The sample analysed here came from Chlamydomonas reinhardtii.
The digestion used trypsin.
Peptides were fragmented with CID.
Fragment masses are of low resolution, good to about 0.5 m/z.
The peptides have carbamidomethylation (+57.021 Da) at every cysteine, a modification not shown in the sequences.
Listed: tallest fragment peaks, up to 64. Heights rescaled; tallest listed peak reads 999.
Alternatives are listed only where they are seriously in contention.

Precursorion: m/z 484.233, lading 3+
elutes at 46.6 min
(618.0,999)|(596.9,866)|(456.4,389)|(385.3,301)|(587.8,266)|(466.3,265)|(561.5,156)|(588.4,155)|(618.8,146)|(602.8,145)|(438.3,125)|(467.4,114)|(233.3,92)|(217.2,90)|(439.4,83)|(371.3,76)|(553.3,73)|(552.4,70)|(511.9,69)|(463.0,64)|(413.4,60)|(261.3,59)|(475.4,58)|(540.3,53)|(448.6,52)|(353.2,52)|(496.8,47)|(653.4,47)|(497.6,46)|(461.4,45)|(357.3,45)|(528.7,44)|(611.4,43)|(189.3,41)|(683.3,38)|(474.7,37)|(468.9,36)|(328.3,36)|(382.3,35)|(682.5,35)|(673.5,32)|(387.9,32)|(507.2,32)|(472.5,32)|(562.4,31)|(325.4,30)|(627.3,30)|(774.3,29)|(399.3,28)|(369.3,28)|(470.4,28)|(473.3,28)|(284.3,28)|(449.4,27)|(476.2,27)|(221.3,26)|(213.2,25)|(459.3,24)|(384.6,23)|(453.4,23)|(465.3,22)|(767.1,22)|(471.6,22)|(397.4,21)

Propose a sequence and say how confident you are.
SEIEAFFDVHEK (confident, 99%)

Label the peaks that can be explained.
217.2 is b2; 413.4 is y3; 459.3 is b4; 561.5 is y9²⁺; 588.4 is b10²⁺; 618.0 is y10²⁺

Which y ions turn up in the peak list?
y3, y9 and y10.